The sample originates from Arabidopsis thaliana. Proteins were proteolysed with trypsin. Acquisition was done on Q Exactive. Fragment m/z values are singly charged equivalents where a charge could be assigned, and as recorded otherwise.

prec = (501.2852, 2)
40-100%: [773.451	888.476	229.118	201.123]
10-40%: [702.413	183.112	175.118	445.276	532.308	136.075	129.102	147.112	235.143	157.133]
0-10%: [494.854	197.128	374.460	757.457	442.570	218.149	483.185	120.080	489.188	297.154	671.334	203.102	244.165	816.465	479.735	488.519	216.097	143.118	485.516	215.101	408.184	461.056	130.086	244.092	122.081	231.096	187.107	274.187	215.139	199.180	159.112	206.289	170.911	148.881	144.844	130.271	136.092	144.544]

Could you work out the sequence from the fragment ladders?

The neutral mass calculated from the precursor m/z 501.2852 and charge 2+ is 1000.556 Da.

The y ladder begins at 19.018 (water plus a proton) and is read from the C-terminus:
y1 147.112: +128.094 = K
y2 218.149: +71.037 = A
y4 445.276: +227.127 = perhaps A + R, or L/I + N, or Q + V (order unknown)
y5 532.308: +87.032 = S
y7 702.413: +170.105 = perhaps A + V, or G + L/I (order unknown)
y8 773.451: +71.038 = A
y9 888.476: +115.025 = D
Last y ion to MH+: 113.09 = L/I

b-ion series, N-terminus onward, starting at 1.007 (a proton):
b2 229.118: +228.111 = perhaps D + L/I, or E + V, or M + P (order unknown)
b? 671.334: +442.216 = a gap of unknown composition
Mass difference, last b ion to MH+ minus H2O: 312.22 = a mass that would fit R + R

Between the cleavages of b 671.334 and y 445.276, by the precursor mass: 114.04 = N
Between the cleavages of b 671.334 and y 218.149, by the precursor mass: 113.09 = L/I

The steps fix LDA{170.105}SNLAK, where a mass stands for residues that they leave open. Any L could be I.

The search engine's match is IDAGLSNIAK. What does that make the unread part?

GL accounts for the 170.105 gap (calc. 170.106).
The whole peptide comes to 1000.555 Da, against 1000.556 measured.

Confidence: 99%
Peak identities:
| m/z | ion |
|---|---|
| 129.102 | y1-H2O |
| 130.086 | y1-NH3 |
| 147.112 | y1 |
| 201.123 | a2 |
| 218.149 | y2 |
| 229.118 | b2 |
| 244.092 | internal-DAG |
| 445.276 | y4 |
| 532.308 | y5 |
| 671.334 | b7 |
| 702.413 | y7 |
| 773.451 | y8 |
| 888.476 | y9 |